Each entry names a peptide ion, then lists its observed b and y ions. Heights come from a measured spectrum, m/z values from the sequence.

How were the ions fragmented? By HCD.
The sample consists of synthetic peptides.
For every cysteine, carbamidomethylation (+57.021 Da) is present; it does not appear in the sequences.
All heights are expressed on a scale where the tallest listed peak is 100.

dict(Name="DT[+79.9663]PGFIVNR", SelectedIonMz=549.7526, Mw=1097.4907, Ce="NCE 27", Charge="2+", peak_list=[
    (175.119,5,"y1"),
    (289.162,9,"y2"),
    (297.048,14,"b2"),
    (388.230,21,"y3"),
    (401.732,100,"y7²⁺"),
    (451.122,3,"b4"),
    (648.383,17,"y5"),
    (705.404,32,"y6"),
    (802.457,47,"y7"),
    (924.386,2,"b8")
])

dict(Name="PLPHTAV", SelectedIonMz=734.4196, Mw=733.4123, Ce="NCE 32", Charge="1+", peak_list=[
    (211.144,12,"b2"),
    (290.171,2,"y3"),
    (308.197,3,"b3"),
    (427.230,20,"y4"),
    (445.256,15,"b4"),
    (524.283,100,"y5"),
    (546.303,9,"b5"),
    (617.341,8,"b6"),
    (637.367,7,"y6")
])

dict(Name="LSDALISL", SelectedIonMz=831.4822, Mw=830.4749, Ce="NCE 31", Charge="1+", peak_list=[
    (201.123,8,"b2"),
    (219.134,6,"y2"),
    (316.150,25,"b3"),
    (332.218,2,"y3"),
    (387.187,100,"b4"),
    (500.271,61,"b5"),
    (613.356,5,"b6"),
    (700.388,2,"b7")
])

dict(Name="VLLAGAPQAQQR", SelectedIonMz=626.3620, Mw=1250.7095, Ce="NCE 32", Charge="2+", peak_list=[
    (175.119,4,"y1"),
    (213.160,61,"b2"),
    (303.178,3,"y2"),
    (326.244,19,"b3"),
    (364.196,26,"y6²⁺"),
    (397.281,3,"b4"),
    (399.714,2,"y7²⁺"),
    (431.236,3,"y3"),
    (454.302,3,"b5"),
    (463.744,2,"y9²⁺"),
    (502.273,6,"y4"),
    (520.286,2,"y10²⁺"),
    (525.340,2,"b6"),
    (630.332,3,"y5"),
    (727.385,100,"y6"),
    (798.422,12,"y7"),
    (855.443,61,"y8"),
    (926.480,49,"y9"),
    (1039.564,27,"y10")
])

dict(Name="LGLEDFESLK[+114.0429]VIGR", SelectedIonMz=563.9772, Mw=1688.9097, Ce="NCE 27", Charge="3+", peak_list=[
    (171.113,23,"b2"),
    (175.119,6,"y1"),
    (232.140,41,"y2"),
    (284.197,9,"b3"),
    (343.719,22,"y5²⁺"),
    (345.224,34,"y3"),
    (400.261,11,"y6²⁺"),
    (413.239,7,"b4"),
    (443.777,16,"y7²⁺"),
    (444.293,57,"y4"),
    (508.298,4,"y8²⁺"),
    (528.266,7,"b5"),
    (581.833,13,"y9²⁺"),
    (623.819,4,"b10²⁺"),
    (639.346,26,"y10²⁺"),
    (675.335,7,"b6"),
    (686.431,39,"y5"),
    (703.867,45,"y11²⁺"),
    (760.409,38,"y12²⁺"),
    (788.920,100,"y13²⁺"),
    (799.515,10,"y6"),
    (804.377,8,"b7"),
    (886.547,25,"y7"),
    (891.409,9,"b8"),
    (1004.494,6,"b9"),
    (1015.589,13,"y8"),
    (1162.658,4,"y9"),
    (1246.631,1,"b10"),
    (1277.685,4,"y10"),
    (1345.700,5,"b11")
])

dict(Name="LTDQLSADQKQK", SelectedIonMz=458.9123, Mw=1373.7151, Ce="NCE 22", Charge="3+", peak_list=[
    (147.113,1,"y1"),
    (215.139,17,"b2"),
    (266.166,3,"y4²⁺"),
    (402.714,4,"y7²⁺"),
    (458.225,3,"b4"),
    (459.256,66,"y8²⁺"),
    (523.285,9,"y9²⁺"),
    (531.325,2,"y4"),
    (571.309,1,"b5"),
    (580.799,100,"y10²⁺"),
    (631.323,98,"y11²⁺"),
    (646.352,2,"y5"),
    (717.389,3,"y6"),
    (804.421,6,"y7"),
    (917.505,3,"y8")
])